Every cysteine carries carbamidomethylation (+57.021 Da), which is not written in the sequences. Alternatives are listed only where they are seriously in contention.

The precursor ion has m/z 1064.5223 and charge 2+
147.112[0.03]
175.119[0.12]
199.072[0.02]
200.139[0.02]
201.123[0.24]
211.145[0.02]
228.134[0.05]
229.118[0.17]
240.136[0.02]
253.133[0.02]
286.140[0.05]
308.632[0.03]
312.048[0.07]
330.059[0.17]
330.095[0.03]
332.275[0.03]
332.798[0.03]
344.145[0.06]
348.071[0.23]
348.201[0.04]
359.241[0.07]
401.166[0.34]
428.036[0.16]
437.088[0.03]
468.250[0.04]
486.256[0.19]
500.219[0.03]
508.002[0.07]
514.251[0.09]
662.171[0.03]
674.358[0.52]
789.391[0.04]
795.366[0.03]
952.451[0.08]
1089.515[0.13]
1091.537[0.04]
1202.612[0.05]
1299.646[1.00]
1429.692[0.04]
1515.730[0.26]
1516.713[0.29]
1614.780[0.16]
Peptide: DLDGIVSEPLHYDWEALR (very strong)
Modified residues: none | Elemental formula: C96H142N24O31 | Precursor error: +1.3 ppm | Bonds covered: 12 of 17 | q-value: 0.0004
Explained peaks: 175.119 y1, 201.123 a2, 211.145 PL internal, 229.118 b2, 286.140 LDG internal, 344.145 b3, 348.201 PLH internal, 359.241 y3, 401.166 b4, 486.256 a5, 514.251 b5, 674.358 y5, 789.391 y6, 952.451 y7, 1089.515 y8, 1299.646 y10, 1515.730 y12, 1614.780 y13

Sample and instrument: Proteins were digested with trypsin.